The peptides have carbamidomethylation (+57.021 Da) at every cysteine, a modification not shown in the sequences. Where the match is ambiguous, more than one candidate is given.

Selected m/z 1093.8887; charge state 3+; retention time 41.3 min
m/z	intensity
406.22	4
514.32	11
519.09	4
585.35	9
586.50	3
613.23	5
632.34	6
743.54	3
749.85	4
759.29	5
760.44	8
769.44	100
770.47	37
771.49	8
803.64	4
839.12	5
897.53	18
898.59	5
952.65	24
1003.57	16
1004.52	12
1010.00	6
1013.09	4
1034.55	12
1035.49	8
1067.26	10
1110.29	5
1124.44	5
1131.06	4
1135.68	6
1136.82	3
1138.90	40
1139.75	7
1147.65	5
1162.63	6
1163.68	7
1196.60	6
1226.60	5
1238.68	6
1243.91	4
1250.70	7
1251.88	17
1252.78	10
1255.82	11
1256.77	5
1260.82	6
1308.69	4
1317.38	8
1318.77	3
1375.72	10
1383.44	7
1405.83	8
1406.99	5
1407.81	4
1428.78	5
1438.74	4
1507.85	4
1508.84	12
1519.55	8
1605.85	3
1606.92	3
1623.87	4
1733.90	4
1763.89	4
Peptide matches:
1. KIYQNIQDGSLDLNAAESGVQHKPSAPQGGR picked at isotope +1 [uncertain]
2. KIYQNIQDGSLDLN[+0.9840]AAESGVQHKPSAPQGGR [outside chance]
The 1 Da shift has two readings: isotope or deamidation.
Marked peaks for the leading candidate: 514.32 (y5) | 585.35 (y6) | 586.50 (y6 iso1) | 743.54 (b6-NH3) | 760.44 (b6) | 769.44 (y8) | 770.47 (y8 iso1) | 803.64 (y16 2+) | 839.12 (y17 2+) | 897.53 (y9) | 898.59 (y9 iso1) | 952.65 (y19 2+) | 1003.57 (b8) | 1004.52 (b8 iso1) | 1034.55 (y10) | 1035.49 (y10 iso1) | 1110.29 (y22 2+) | 1138.90 (y23 2+) | 1147.65 (b10) | 1162.63 (y11) | 1251.88 (y25-NH3 2+) | 1255.82 (b23 2+) | 1260.82 (b11) | 1318.77 (y13) | 1375.72 (b12) | 1383.44 (b26 2+) | 1405.83 (y14) | 1406.99 (y14 iso1) | 1428.78 (y28-H2O 2+) | 1519.55 (y29 2+) | 1605.85 (y16) | 1606.92 (y16 iso1)

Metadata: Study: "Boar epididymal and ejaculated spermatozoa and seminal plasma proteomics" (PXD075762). Sample origin: Sus scrofa domesticus. The digest was prepared with trypsin. Data were collected with CID fragmentation on LTQ Orbitrap Velos. Fragment tolerance: 0.5 m/z.